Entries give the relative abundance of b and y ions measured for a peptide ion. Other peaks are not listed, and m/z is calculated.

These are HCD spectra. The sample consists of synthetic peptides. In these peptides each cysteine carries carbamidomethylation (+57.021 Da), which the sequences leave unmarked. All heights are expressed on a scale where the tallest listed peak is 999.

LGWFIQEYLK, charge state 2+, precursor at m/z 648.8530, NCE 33
1183.615 426 [y9]
1126.593 111 [y8]
940.514 999 [y7]
793.445 939 [y6]
680.361 505 [y5]
563.800 47 [y8^2]
552.303 326 [y4]
504.261 168 [b4]
423.260 329 [y3]
357.192 456 [b3]
260.197 223 [y2]
171.113 213 [b2]
147.113 363 [y1]

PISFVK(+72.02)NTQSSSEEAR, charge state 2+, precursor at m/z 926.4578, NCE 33
1641.771 432 [y14]
1554.739 236 [y13]
1407.671 277 [y12]
1308.603 999 [y11]
1108.487 881 [y10]
994.444 383 [y9]
893.396 352 [y8]
765.337 447 [y7]
744.429 86 [b6]
739.362 258 [b13^2]
678.305 147 [y6]
591.273 64 [y5]
544.313 179 [b5]
445.245 252 [b4]
298.176 408 [b3]
246.156 126 [y2]
211.144 372 [b2]
175.119 283 [y1]

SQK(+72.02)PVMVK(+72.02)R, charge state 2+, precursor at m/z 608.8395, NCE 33
1001.581 204 [y7]
842.444 4 [b7]
801.465 999 [y6]
704.412 55 [y5]
605.344 76 [y4]
501.294 82 [y7^2]
474.303 29 [y3]
416.214 179 [b3]
401.236 41 [y6^2]
375.235 29 [y2]
216.098 91 [b2]
175.119 63 [y1]

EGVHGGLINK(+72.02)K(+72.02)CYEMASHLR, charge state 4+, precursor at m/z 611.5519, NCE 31
1277.685 20 [b11]
1077.569 310 [b10]
1006.477 360 [y8]
953.979 2 [y14^2]
930.935 7 [b15^2]
877.453 275 [b9]
843.414 624 [y7]
840.895 5 [y12^2]
800.893 9 [b13^2]
763.410 425 [b8]
714.372 703 [y6]
655.329 16 [y15^3]
650.326 999 [b7]
639.346 32 [b11^2]
583.331 740 [y5]
560.933 1 [y12^3]
539.288 173 [b10^2]
537.242 205 [b6]
512.294 741 [y4]
503.742 212 [y8^2]
480.220 75 [b5]
439.230 35 [b9^2]
426.566 1 [b11^3]
425.262 304 [y3]
423.199 180 [b4]
422.211 64 [y7^2]
382.208 21 [b8^2]
357.689 197 [y6^2]
336.164 6 [y8^3]
325.666 45 [b7^2]
292.169 90 [y5^2]
288.203 312 [y2]
286.140 5 [b3]
256.651 102 [y4^2]
213.135 63 [y3^2]
187.071 39 [b2]
175.119 401 [y1]

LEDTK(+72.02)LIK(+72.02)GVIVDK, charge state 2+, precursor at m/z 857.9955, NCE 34
1472.857 174 [y12]
1357.830 126 [y11]
1256.782 320 [y10]
1085.609 48 [b8]
1056.666 930 [y9]
943.582 911 [y8]
885.493 87 [b7]
830.498 999 [y7]
772.409 173 [b6]
659.325 269 [b5]
630.382 883 [y6]
573.361 120 [y5]
474.292 538 [y4]
459.209 162 [b4]
443.250 121 [b7^2]
361.208 428 [y3]
358.161 363 [b3]
262.140 631 [y2]
243.134 494 [b2]
147.113 352 [y1]

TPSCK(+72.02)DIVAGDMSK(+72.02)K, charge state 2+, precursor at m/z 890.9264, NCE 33
1335.682 343 [y11]
1135.566 515 [y10]
1020.539 314 [y9]
907.455 920 [y8]
808.387 999 [y7]
737.350 699 [y6]
680.328 161 [y5]
646.286 132 [b5]
565.301 515 [y4]
454.231 107 [y8^2]
434.261 427 [y3]
347.229 485 [y2]
286.140 116 [b3]
199.108 320 [b2]
147.113 408 [y1]

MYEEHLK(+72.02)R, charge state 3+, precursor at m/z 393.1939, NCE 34
883.463 290 [y6]
754.421 507 [y5]
625.378 600 [y4]
523.767 101 [y7^2]
488.319 999 [y3]
442.235 63 [y6^2]
424.154 17 [b3]
377.714 71 [y5^2]
375.235 697 [y2]
313.193 639 [y4^2]
295.111 12 [b2]
175.119 511 [y1]